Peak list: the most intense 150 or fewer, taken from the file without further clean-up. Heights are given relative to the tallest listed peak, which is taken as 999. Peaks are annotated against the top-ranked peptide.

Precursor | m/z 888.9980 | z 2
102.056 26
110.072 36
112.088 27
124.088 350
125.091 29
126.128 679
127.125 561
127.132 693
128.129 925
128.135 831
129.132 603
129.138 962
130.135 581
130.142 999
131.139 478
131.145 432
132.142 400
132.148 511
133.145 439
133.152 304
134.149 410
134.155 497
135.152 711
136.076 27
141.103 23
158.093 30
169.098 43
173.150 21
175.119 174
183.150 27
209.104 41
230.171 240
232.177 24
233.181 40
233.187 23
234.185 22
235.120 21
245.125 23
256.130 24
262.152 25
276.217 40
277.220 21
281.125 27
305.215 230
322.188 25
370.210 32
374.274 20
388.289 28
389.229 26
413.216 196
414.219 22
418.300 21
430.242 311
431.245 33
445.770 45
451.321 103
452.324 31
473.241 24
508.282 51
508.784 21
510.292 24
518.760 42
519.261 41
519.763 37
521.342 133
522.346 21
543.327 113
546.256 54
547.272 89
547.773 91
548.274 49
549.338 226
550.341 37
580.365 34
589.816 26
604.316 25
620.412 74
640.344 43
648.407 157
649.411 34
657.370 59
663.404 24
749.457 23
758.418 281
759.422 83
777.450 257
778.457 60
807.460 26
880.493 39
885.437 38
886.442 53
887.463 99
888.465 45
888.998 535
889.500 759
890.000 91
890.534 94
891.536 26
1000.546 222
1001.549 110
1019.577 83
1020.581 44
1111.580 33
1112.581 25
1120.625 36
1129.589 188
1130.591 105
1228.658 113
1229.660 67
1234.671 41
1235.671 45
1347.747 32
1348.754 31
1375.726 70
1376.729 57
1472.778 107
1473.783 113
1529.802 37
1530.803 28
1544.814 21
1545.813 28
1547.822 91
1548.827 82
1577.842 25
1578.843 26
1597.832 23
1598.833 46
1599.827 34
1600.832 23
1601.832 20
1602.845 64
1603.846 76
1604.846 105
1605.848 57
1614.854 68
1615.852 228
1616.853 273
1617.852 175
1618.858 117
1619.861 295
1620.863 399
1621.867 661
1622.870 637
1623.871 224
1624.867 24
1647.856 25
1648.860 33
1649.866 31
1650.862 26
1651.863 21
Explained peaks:
175.119 → y(1) +R
262.152 → y(2) +S
430.242 → y(4) +PA
543.327 → y(5) +L
657.370 → y(6) +N
758.418 → y(7) +T
1000.546 → y(9) +LE
1129.589 → y(10) +E
1228.658 → y(11) +V
1375.726 → y(12) +F
549.338 → b(2) +[+304.2071]-PF
648.407 → b(3) +V
777.450 → b(4) +E
1019.577 → b(6) +LE
1120.625 → b(7) +T
1234.671 → b(8) +N
1347.747 → b(9) +L
158.093 → y(1)-NH3
245.125 → y(2)-NH3
413.216 → y(4)-NH3
640.344 → y(6)-NH3
1111.580 → y(10)-H2O
374.274 → a(1)
521.342 → a(2)
620.412 → a(3)
749.457 → a(4)
888.998 → precursor^2
256.130 → int(PAS)
102.056 → immonium E
112.088 → immonium R-NH3
305.215 → whole tag
126.128 → reporter ion
127.125 → reporter ion
127.132 → reporter ion
128.129 → reporter ion
128.135 → reporter ion
129.132 → reporter ion
129.138 → reporter ion
130.135 → reporter ion
130.142 → reporter ion
131.139 → reporter ion
131.145 → reporter ion
132.142 → reporter ion
132.148 → reporter ion
133.145 → reporter ion
133.152 → reporter ion
134.149 → reporter ion
134.155 → reporter ion
135.152 → reporter ion
414.219 → y(4)-NH3+i
431.245 → y(4)+i
522.346 → a(2)+i
550.341 → b(2)+i
649.411 → b(3)+i
759.422 → y(7)+i
778.457 → b(4)+i
889.500 → precursor^2+i
890.000 → precursor^2+2i
1001.549 → y(9)+i
1020.581 → b(6)+i
1112.581 → y(10)-H2O+i
1130.591 → y(10)+i
1229.660 → y(11)+i
1235.671 → b(8)+i
1348.754 → b(9)+i
1376.729 → y(12)+i
ID: [+304.2071]-PFVELETNLPASR
Conf.: very high, 99%
Calculated mass: 1775.9742 Da
Mass error: +4.1 ppm
Share of listed intensity explained: 71%
Bond coverage: 10 of 12
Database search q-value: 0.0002
From protein: D-dopachrome decarboxylase (Ddt, O35215)
Species: Mus musculus
Precursor neutral mass: 1775.981 Da
Residues the ladder does not order: L5-E6, P10-A11

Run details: Taxonomy: Mus musculus. Recorded for this sample: material: heart tissue; fraction: 40. Cleaved with trypsin. Setup: Q Exactive HF, HCD.